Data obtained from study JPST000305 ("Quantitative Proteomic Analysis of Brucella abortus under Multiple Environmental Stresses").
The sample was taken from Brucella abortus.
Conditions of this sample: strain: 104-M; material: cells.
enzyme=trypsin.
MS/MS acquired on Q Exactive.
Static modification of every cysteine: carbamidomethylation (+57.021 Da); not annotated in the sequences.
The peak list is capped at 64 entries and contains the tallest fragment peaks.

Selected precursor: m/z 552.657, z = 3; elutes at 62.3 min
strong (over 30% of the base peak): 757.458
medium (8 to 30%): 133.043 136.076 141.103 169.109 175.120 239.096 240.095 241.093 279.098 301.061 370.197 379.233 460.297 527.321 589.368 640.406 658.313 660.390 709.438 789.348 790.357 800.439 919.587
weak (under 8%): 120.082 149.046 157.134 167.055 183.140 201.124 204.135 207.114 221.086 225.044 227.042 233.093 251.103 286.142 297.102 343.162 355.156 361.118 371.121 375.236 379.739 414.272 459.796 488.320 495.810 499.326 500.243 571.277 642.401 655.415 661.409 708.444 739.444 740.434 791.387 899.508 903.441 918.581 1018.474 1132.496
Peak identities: 175.12 is y1 +R, 375.24 is y3 +LS, 488.32 is y4 +L, 589.37 is y5 +T, 757.46 is y7 +PA, 379.23 is y7^2, 527.32 is b5, 640.41 is b6 +I, 800.44 is b7 +C, 899.51 is b8 +V, 642.40 is y6-18, 739.44 is y7-18, 740.43 is y7-17, 499.33 is a5, 286.14 is internal-DAV, 133.04 is C(cam) immonium
ID: KLDAVICVPATLLSR
Conf.: 0.99
Mods: only the fixed ones
Chemical formula: C73H130N20O21S
Cleavages seen: 8 of 14
Protein match: Triosephosphate isomerase (tpiA, Q57D01)
Residues: 39-53
Precursor neutral mass: 1654.949 Da